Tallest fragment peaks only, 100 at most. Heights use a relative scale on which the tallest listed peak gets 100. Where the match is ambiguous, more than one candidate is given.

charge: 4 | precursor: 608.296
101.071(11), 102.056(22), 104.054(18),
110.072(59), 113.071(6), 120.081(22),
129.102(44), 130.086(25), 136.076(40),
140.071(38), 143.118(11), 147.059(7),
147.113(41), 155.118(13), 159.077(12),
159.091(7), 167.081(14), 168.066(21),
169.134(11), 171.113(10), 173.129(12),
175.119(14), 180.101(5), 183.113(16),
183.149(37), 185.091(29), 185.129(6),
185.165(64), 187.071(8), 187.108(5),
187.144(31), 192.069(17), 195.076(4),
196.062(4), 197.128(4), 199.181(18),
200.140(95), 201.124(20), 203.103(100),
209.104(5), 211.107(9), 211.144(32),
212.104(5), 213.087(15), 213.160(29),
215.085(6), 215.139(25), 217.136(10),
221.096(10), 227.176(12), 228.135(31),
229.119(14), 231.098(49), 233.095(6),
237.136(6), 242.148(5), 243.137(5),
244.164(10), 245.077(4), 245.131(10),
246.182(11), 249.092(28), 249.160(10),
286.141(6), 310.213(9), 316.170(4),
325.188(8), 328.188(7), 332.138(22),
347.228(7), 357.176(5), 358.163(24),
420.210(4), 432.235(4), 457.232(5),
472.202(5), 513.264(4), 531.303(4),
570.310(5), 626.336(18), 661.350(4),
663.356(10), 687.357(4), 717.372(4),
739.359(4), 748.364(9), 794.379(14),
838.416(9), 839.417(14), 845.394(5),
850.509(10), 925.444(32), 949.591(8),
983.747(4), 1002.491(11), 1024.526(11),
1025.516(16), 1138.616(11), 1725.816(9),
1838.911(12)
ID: TEMTLLM[Oxidation]VHAQDHLMNAMTVK
P(correct): 0.50
Lower-ranked matches: TEM[Oxidation]TLLMVHAQDHLMNAMTVK (prob. 0.40)
Too few site-determining ions to place the modification firmly.
Protein: Lichenan-specific phosphotransferase enzyme IIA component (licA, P46319); Precursor neutral mass: 2429.155 Da
Marked peaks (top candidate): 203.103 a2 | 110.072 Imm-H | 231.098 b2 | 129.102 y1-H2O | 147.113 y1 | 130.086 y1-NH3 | 102.056 Imm-E | 104.054 Imm-M | 213.087 b2-H2O | 246.182 y2 | 101.071 Imm-Q | 663.356 y6 | 748.364 y13^2+ | 347.228 y3 | 531.303 y5-H2O | 739.359 y13-H2O^2+

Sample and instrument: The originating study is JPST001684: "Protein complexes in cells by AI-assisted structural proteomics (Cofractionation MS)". Sample origin: Bacillus subtilis subsp. subtilis str. 168. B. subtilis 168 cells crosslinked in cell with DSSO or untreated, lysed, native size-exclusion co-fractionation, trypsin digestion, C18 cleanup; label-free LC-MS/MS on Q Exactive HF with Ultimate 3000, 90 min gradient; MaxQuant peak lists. Sample conditions: strain: 168. Proteolysis was carried out with trypsin.